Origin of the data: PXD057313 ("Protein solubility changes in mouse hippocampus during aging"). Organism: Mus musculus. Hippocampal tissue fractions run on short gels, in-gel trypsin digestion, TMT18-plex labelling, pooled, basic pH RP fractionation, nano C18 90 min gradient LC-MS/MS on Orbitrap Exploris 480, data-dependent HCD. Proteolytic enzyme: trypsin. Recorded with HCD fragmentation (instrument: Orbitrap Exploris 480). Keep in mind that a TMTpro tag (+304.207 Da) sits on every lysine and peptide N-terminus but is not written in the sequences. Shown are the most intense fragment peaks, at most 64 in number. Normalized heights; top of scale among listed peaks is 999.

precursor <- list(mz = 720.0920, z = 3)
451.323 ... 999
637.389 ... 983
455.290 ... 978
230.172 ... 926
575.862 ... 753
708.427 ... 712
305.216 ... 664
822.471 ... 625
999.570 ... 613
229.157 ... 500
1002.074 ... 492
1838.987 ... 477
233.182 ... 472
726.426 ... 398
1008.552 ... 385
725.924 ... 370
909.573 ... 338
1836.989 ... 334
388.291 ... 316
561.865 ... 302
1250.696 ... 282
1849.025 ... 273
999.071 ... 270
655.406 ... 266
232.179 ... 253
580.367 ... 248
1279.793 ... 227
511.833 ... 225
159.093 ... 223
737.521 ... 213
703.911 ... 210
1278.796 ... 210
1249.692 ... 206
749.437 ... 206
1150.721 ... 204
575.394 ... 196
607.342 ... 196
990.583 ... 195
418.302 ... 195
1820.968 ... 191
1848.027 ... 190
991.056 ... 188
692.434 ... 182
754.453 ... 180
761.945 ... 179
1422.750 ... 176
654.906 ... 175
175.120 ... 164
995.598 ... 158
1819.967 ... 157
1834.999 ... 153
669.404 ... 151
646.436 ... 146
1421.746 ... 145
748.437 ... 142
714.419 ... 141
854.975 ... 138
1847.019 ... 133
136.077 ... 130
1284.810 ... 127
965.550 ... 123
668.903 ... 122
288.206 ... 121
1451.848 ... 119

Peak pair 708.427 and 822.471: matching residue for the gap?
The difference is 114.044, which corresponds to asparagine (N), residue mass 114.043.

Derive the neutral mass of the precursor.
Neutral mass: 2157.254 Da; formula: (m/z − 1.00728) × 3.

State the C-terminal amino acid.
K, lysine.

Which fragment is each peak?
451.323 y(1), 580.367 y(2), 637.389 y(3), 708.427 y(4), 822.471 y(5), 1008.552 y(6), 1249.692 y(8), 1421.746 y(10), 737.521 b(1), 909.573 b(3), 455.290 b(3)^2, 511.833 b(4)^2, 1150.721 b(5), 575.862 b(5)^2, 668.903 b(6)^2, 725.924 b(7)^2, 714.419 precursor-17^3, 159.093 imm. W, 305.216 tag ion, 669.404 b(6)^2+i, 726.426 b(7)^2+i, 1250.696 y(8)+i, 1422.750 y(10)+i

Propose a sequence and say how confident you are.
KGDLQWNAGEK
Reliability: 99%

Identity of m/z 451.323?
Ion y(1) is the peak at m/z 451.323: the last residue (K), charge 1+.

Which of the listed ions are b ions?
b1, b3, b4, b5, b6 and b7.